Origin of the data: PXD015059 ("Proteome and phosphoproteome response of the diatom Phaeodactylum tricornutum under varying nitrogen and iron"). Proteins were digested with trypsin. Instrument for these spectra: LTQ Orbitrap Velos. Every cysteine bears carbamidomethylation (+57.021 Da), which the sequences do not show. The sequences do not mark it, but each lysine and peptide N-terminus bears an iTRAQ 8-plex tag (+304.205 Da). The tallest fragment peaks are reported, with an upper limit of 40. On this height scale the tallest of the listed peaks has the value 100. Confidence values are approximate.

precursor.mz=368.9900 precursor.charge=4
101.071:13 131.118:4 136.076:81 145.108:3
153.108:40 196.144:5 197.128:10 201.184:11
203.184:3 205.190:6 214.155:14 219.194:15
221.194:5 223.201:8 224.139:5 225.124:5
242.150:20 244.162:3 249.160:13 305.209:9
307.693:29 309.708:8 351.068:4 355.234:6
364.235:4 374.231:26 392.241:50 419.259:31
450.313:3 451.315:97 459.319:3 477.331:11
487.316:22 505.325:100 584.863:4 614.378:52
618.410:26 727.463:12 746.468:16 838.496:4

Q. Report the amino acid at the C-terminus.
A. It is lysine (K).

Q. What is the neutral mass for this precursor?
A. Evaluating 4 × (m/z − 1.00728) gives 1471.931 Da.

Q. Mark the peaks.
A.
| m/z | ion |
|---|---|
| 451.315 | y1 |
| 614.378 | y2 |
| 307.693 | y2++ |
| 727.463 | y3 |
| 364.235 | y3++ |
| 392.241 | b1 |
| 505.325 | b2 |
| 618.410 | b3 |
| 746.468 | b4 |
| 838.496 | y4-NH3 |
| 487.316 | b2-H2O |
| 477.331 | a2 |
| 214.155 | internal-IQ-CO |
| 242.150 | internal-IQ |
| 355.234 | internal-IIQ |
| 101.071 | Q immonium |
| 136.076 | Y immonium |
| 305.209 | intact tag |

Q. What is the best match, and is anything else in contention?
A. SIIQLYK
Estimated confidence: 99%

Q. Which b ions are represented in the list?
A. b1, b2, b3 and b4.

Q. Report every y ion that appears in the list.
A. y1, y2 and y3.

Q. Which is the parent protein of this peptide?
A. Transaldolase (PTTT1_LOCUS7228, A0A8J9X1Q8), residues 40 to 46.

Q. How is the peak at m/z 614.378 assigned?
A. At m/z 614.378 the ion is y2, which denotes the last 2 residues (YK), charge 1+.